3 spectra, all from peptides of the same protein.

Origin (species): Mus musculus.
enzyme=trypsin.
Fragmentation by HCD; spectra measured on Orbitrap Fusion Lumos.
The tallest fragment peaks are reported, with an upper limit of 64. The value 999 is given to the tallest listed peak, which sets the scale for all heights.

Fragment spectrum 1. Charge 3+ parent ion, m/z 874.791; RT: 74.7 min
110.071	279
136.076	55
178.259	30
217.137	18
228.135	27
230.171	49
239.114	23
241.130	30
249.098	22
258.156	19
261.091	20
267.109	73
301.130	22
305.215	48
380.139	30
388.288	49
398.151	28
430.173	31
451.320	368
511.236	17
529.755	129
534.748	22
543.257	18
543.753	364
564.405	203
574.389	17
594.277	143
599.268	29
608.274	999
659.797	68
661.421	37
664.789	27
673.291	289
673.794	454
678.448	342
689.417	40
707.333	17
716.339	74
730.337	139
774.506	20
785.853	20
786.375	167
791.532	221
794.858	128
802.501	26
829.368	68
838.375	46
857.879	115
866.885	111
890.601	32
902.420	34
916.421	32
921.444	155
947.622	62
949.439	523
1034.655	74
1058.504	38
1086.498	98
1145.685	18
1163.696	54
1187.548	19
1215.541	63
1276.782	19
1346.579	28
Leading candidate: TREGNDLYHEMIESGVINLK(tmtpro)
Conf.: confident
Peak assignments:
110.071	H immonium
136.076	Y immonium
228.135	int. IN
239.114	int. HE-CO
241.130	b2-NH3
249.098	int. HE-H2O
258.156	b2
261.091	int. EM
267.109	int. HE
301.130	int. YH
305.215	cleaved tag
380.139	int. HEM-H2O
398.151	int. HEM
430.173	int. YHE
451.320	y1
511.236	int. HEMI
534.748	b9-H2O++
543.257	int. LYHE
543.753	b9++
564.405	y2
599.268	b10-H2O++
608.274	b10++
661.421	y3-NH3
664.789	b11-H2O++
673.291	b6
673.794	b11++
678.448	y3
730.337	b12++
774.506	y4-NH3
785.853	b13-H2O++
786.375	b7
791.532	y4
794.858	b13++
829.368	b14-H2O++
838.375	b14++
857.879	b15-H2O++
866.885	b15++
890.601	y5
916.421	b16++
921.444	a8
947.622	y6
949.439	b8
1034.655	y7
1058.504	a9
1086.498	b9
1145.685	y8-H2O
1163.696	y8
1187.548	a10
1215.541	b10
1276.782	y9
1346.579	b11

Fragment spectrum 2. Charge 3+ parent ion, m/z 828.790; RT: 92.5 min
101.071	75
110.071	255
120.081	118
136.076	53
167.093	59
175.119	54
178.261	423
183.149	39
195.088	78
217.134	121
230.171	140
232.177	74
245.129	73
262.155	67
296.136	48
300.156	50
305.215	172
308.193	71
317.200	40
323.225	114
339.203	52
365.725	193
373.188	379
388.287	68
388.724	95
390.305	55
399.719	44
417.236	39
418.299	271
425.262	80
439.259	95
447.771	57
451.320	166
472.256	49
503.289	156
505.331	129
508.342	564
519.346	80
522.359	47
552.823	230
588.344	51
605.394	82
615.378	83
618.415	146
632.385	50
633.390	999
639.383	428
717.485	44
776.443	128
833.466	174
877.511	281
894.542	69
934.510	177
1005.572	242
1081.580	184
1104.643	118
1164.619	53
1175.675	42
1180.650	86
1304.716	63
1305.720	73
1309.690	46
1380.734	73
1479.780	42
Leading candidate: (tmtpro)-LSQPFQVAEVFTGHMGK(tmtpro)
Conf.: confident
Peak assignments:
101.071	Q immonium
110.071	H immonium
120.081	F immonium
167.093	int. GH-CO
195.088	int. GH
217.134	int. PF-CO
245.129	int. PF
296.136	int. TGH
300.156	int. VAE
305.215	cleaved tag
373.188	int. QPF
388.724	y4++
390.305	a1
417.236	y5++
418.299	b1
451.320	y1
472.256	int. PFQV
505.331	b2
508.342	y2
605.394	a3
615.378	b3-H2O
633.390	b3
639.383	y3
776.443	y4
833.466	y5
877.511	b5
934.510	y6
1005.572	b6
1081.580	y7
1104.643	b7
1175.675	b8
1180.650	y8
1304.716	b9
1305.720	b9 isotope
1309.690	y9
1380.734	y10

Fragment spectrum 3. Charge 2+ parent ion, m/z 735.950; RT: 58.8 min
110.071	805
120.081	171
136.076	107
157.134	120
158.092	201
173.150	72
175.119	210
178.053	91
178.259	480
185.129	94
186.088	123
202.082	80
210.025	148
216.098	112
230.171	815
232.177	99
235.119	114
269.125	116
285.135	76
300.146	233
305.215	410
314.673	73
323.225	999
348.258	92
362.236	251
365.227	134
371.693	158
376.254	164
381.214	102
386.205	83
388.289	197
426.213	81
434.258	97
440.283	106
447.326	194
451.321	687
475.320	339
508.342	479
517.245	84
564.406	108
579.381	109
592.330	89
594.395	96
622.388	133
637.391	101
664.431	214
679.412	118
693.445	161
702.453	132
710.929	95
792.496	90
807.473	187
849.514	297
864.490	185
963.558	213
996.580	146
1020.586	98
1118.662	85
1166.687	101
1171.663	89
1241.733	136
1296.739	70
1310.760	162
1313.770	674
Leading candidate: (tmtpro)-GLFGGAGVGK(tmtpro)
Conf.: confident
Peak assignments:
120.081	F immonium
186.088	int. GGA
305.215	cleaved tag
362.236	b1
447.326	a2
451.321	y1
475.320	b2
508.342	y2
594.395	a3
622.388	b3
664.431	y4
679.412	b4
792.496	y6
807.473	b6
849.514	y7
864.490	b7
963.558	b8
996.580	y8
1020.586	b9

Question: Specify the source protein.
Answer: ATP synthase F(1) complex catalytic subunit beta, mitochondrial (Atp5f1b, P56480).

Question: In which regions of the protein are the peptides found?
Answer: GLFGGAGVGK (203-212), TREGNDLYHEMIESGVINLK (240-259), LSQPFQVAEVFTGHMGK (464-480).

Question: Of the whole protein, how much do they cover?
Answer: Out of 529 residues, 47; that is 9%.